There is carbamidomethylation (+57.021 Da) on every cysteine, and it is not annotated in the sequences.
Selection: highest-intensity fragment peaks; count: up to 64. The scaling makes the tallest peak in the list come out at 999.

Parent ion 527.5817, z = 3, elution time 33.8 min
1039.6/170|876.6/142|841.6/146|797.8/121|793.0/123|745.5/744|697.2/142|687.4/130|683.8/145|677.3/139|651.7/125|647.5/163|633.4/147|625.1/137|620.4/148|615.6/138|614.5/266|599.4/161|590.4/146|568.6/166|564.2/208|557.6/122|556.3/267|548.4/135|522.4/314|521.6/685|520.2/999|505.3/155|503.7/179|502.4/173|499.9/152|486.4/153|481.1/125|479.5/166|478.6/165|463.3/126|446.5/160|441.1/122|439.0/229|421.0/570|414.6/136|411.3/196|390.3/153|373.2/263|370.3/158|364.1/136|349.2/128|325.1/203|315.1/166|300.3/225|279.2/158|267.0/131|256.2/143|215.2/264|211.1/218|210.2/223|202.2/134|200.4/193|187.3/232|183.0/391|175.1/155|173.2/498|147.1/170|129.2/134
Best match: QVNSIYMMSHSGAR
ID confidence: 99%
Mods: none | Theoretical neutral mass: 1579.7235 Da | Error: -0.2 ppm | Share of listed intensity explained: 33% | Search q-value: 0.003 | Organism: Methylorubrum extorquens | Order taken from the database: Q1-N3, S4-I5, S9-H10, S11-A13
Annotated peaks:
- y1+, 175.1
- b2-H2O+, 210.2
- y7++ or y4-NH3+, 373.2
- y4+, 390.3
- b4-H2O+, 411.3
- y8++, 439.0
- y9++, 520.2
- precursor-H2O+++, 521.6
- y6+, 614.5
- y6+ iso1, 615.6
- y11++, 620.4
- y7+, 745.5
- y8+, 876.6
- y9+, 1039.6

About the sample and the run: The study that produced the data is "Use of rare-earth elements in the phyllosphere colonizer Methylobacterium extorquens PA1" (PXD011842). The sample comes from Methylorubrum extorquens PA1. Sample conditions: strain: PA1; material: bacterial cells. The peptides result from digestion with trypsin. The instrument in this experiment was Orbitrap Fusion; ions were fragmented by HCD. Expect fragment mass errors of up to 0.5 m/z.